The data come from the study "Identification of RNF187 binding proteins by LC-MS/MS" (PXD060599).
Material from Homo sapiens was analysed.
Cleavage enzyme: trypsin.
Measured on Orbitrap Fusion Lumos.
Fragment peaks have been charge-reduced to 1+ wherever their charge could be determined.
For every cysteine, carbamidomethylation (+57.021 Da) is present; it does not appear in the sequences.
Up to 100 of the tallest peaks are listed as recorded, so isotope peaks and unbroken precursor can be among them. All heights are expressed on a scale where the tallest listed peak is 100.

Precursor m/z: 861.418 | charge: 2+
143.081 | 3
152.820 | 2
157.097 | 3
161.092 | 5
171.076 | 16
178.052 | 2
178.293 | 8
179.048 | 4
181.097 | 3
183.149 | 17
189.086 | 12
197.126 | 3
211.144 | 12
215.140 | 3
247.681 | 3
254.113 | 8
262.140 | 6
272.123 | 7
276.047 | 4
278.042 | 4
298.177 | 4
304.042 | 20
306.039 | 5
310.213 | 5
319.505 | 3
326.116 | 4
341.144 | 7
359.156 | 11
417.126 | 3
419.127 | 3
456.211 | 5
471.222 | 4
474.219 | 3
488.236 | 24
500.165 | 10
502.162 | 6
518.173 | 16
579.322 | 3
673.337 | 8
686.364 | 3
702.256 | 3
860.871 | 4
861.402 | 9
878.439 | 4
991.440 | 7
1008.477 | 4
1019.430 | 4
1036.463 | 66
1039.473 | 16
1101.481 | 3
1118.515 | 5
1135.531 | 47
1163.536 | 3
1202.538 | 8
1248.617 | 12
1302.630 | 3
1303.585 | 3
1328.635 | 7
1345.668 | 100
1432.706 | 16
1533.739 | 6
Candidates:
1. TSTSPIVKS[-18.0106]FNRNEC, about even
2. TSTSPIVKSFNRNE[-18.0106]C, less likely
These differ only in where the modification sits.
Precursor neutral mass: 1720.821 Da
Assigned peaks (first sequence): 161.092 a2, 171.076 b2-H2O, 179.048 y1, 183.149 internal PI-CO, 189.086 b2, 211.144 internal PI, 262.140 a3, 272.123 b3-H2O, 298.177 internal SPI, 310.213 internal PIV, 359.156 b4-H2O, 456.211 b5-H2O, 474.219 b5, 673.337 y11^2, 686.364 b7, 1019.430 y8-NH3, 1036.463 y8, 1118.515 y9-NH3, 1135.531 y9, 1248.617 y10, 1328.635 y11-NH3, 1345.668 y11, 1432.706 y12, 1533.739 y13